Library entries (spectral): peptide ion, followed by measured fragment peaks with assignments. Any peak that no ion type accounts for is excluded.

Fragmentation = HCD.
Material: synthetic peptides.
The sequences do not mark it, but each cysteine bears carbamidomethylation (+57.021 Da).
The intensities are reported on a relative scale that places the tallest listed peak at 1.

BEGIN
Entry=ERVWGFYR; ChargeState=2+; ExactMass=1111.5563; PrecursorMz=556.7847
120.081: 0.024 [F immonium]
136.075: 0.028 [Y immonium]
158.092: 0.029 [y1-NH3]
159.091: 0.018 [W immonium]
175.119: 0.157 [y1]
269.124: 0.060 [b2-NH3]
286.151: 0.084 [b2]
321.155: 0.056 [y2-NH3]
338.181: 0.032 [y2]
357.224: 0.026 [a3]
368.193: 0.031 [b3-NH3]
385.219: 0.030 [b3]
483.751: 0.032 [y7-NH3++]
485.249: 0.018 [y3]
492.264: 0.738 [y7++]
542.272: 0.095 [y4]
547.780: 1.000 [prec-H2O++]
571.302: 0.016 [b4]
628.316: 0.022 [b5]
728.354: 0.107 [y5]
757.377: 0.020 [b6-H2O]
775.388: 0.104 [b6]
827.421: 0.160 [y6]
910.455: 0.021 [a7]
938.450: 0.160 [b7]
END
Probability: 0.99